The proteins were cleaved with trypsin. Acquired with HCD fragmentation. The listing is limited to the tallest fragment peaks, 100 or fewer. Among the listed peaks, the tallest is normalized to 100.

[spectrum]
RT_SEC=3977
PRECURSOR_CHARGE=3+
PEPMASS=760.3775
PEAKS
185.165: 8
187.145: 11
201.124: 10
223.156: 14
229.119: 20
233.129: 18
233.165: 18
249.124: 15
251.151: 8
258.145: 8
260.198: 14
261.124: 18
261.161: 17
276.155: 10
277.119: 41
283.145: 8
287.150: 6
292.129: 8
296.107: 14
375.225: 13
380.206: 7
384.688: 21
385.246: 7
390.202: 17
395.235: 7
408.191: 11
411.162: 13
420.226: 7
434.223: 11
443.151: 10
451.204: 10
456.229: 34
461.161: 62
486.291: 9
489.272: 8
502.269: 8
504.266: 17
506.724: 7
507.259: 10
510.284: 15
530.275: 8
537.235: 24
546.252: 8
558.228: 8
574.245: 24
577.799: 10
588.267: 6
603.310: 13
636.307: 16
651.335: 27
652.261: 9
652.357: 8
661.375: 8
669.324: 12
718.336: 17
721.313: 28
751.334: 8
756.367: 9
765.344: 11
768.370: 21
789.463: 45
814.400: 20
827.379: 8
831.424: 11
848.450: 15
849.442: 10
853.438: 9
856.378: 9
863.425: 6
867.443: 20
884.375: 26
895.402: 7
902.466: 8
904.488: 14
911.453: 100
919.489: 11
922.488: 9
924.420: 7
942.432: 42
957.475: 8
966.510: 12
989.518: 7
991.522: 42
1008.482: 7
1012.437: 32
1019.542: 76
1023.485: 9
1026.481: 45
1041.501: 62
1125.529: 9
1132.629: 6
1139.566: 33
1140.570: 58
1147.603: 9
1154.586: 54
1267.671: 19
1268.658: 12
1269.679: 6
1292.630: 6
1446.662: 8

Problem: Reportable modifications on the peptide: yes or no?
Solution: Yes, the peptide bears carbamidomethylation on C1.

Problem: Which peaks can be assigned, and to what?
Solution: 461.161 (b3+) | 1154.586 (y9+) | 789.463 (y6+) | 991.522 (y8+) | 1012.437 (b7+) | 721.313 (b5+) | 884.375 (b6+) | 574.245 (b4+) | 1267.671 (y10+) | 904.488 (y7+) | 296.107 (a2+) | 260.198 (y2+) | 577.799 (y9++) | 443.151 (b3-H2O+) | 856.378 (a6+) | 853.438 (y13++) | 1125.529 (b8+) | 486.291 (y4+) | 530.275 (internal-FRPE) | 546.252 (a4+) | 395.235 (y6++) | 506.724 (b7++)

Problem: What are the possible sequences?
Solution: C[Carbamidomethyl]YHIFYQIYSDFRPELK (fairly confident, 90%)